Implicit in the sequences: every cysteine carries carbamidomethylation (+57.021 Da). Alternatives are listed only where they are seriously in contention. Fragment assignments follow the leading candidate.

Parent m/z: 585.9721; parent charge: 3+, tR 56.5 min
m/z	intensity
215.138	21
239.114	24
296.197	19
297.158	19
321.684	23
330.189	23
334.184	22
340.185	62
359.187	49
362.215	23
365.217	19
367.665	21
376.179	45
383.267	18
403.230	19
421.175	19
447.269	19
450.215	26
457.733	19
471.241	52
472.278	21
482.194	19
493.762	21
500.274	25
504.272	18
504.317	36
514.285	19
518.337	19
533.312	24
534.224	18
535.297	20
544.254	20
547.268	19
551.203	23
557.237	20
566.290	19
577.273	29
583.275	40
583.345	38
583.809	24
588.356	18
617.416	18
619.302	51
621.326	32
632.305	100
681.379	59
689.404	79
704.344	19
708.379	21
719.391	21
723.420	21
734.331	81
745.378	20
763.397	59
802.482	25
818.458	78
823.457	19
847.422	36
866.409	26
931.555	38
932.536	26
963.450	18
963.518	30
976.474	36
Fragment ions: y3 = 376.179; y4 = 504.272; y5 = 619.302; y6 = 734.331; y6 2+ = 367.665; y7 = 847.422; y8 = 976.474
Matches:
  DIPIEVLELDN(+0.98)KNDK (80%)
Neutral mass: 1754.894 Da

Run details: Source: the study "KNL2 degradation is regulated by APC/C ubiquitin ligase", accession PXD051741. The sample was sourced from Arabidopsis thaliana. The sample: extract: IgG bead affinity purification, in-gel tryptic digest. Proteins were cut into peptides with trypsin. Source instrument: maXis.